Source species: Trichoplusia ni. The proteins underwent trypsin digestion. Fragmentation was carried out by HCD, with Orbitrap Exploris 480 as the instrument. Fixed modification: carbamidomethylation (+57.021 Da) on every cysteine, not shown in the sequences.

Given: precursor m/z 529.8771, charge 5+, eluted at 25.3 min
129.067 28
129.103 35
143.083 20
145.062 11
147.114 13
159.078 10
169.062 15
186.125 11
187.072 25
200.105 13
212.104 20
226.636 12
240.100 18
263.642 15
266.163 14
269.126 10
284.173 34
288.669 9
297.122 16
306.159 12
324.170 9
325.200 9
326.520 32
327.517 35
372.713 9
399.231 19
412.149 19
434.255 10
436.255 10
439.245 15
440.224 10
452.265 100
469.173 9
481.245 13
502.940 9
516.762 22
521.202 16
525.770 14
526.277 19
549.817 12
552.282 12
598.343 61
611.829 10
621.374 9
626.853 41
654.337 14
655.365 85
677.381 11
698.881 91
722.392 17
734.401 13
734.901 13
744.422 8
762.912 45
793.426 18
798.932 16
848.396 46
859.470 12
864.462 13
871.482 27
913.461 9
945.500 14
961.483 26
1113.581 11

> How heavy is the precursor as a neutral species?
Subtract 1.00728 from the m/z and multiply the result by 5: 2644.349 Da.

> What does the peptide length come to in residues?
Residues: 29.

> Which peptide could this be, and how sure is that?
EGAGDGKPPGLAAGASGGPARPPPQPAHK
How sure: 99%

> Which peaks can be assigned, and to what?
* 129.067 = int. GA
* 129.103 = y1-H2O
* 143.083 = int. AA
* 145.062 = int. SG
* 147.114 = y1
* 159.078 = a2
* 169.062 = b2-H2O
* 186.125 = int. GK
* 187.072 = b2
* 200.105 = int. AAG
* 212.104 = int. GGP
* 226.636 = y4^2+
* 240.100 = b3-H2O
* 266.163 = y2-H2O
* 284.173 = y2
* 297.122 = b4-H2O
* 306.159 = int. PAH
* 325.200 = int. PAR
* 399.231 = y11^3+
* 412.149 = b5-H2O
* 434.255 = y4-H2O
* 436.255 = int. PPGLA
* 452.265 = y4
* 469.173 = b6-H2O
* 481.245 = b11-H2O^2+
* 516.762 = b12-H2O^2+
* 525.770 = b12^2+
* 526.277 = precursor-H2O^5+
* 549.817 = y10^2+
* 552.282 = b13-H2O^2+
* 598.343 = y11^2+
* 626.853 = y12^2+
* 655.365 = y13^2+
* 677.381 = y6
* 698.881 = y14^2+
* 734.401 = y15^2+
* 734.901 = y15^2+ isotope
* 762.912 = y16^2+
* 848.396 = b10-H2O
* 871.482 = y8
* 961.483 = b11-H2O

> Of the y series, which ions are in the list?
y1, y2, y4, y6, y8, y10, y11, y12, y13, y14, y15 and y16.

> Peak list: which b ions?
b2 and b12.

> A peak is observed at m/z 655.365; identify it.
That peak, m/z 655.365, is y13^2+: the last 13 residues (GGPARPPPQPAHK), charge 2+.